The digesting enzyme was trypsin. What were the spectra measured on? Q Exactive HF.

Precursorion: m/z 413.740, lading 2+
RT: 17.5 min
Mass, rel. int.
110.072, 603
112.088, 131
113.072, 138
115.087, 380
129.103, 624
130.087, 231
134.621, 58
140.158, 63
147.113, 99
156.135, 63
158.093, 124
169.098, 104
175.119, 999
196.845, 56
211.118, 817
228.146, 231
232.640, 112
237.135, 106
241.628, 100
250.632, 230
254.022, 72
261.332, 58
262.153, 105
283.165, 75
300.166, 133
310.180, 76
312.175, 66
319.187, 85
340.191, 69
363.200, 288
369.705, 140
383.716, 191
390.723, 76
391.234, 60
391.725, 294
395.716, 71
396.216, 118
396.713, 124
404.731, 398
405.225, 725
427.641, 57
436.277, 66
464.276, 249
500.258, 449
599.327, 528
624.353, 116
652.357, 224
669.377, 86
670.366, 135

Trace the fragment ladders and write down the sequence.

The precursor m/z of 413.740 at charge 2+ translates to a neutral mass of 825.465 Da.

y-ion ladder, read starting at the C-terminus, from H2O plus a proton (19.018):
y1 175.119: +156.101 = R
y2 262.153: +87.034 = S
y3 363.200: +101.047 = T
y4 500.258: +137.058 = H
y5 599.327: +99.069 = V
Subtract the last y ion from the whole peptide (MH+): 227.15 = perhaps A + R, or K + V, or L/I + N, or Q + V (order unknown)

b ions, from the N-terminus, starting at a proton (1.007):
b2 228.146: +227.139 = perhaps A + R, or L/I + N, or Q + V (order unknown)
b4 464.276: +236.130 = perhaps H + V (order unknown)
b6 652.357: +188.081 = perhaps G + M, or S + T (order unknown)
Between the last b ion and the whole peptide (MH+ - H2O): 156.11 = R

Reading, N- to C-terminus: [227.139 Da]VHTSR (unresolved stretches are given as masses).

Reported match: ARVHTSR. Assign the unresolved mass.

227.139 Da is AR, whose residues add up to 227.138.
Total: 825.457 Da calculated, 825.465 Da from the precursor.

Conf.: good, 90%
Labelled peaks: 175.12 [y1], 211.12 [b2-NH3], 405.23 [parent-NH3^2], 110.07 [H immonium], 599.33 [y5], 500.26 [y4], 404.73 [parent-H2O^2], 363.20 [y3], 464.28 [b4], 228.15 [b2], 250.63 [y4^2], 652.36 [b6], 369.71 [y6-NH3^2], 300.17 [y5^2], 112.09 [R-NH3 immonium], 158.09 [y1-NH3], 232.64 [b4^2], 237.14 [int. VH], 262.15 [y2], 241.63 [y4-H2O^2], 283.17 [b5^2], 436.28 [a4]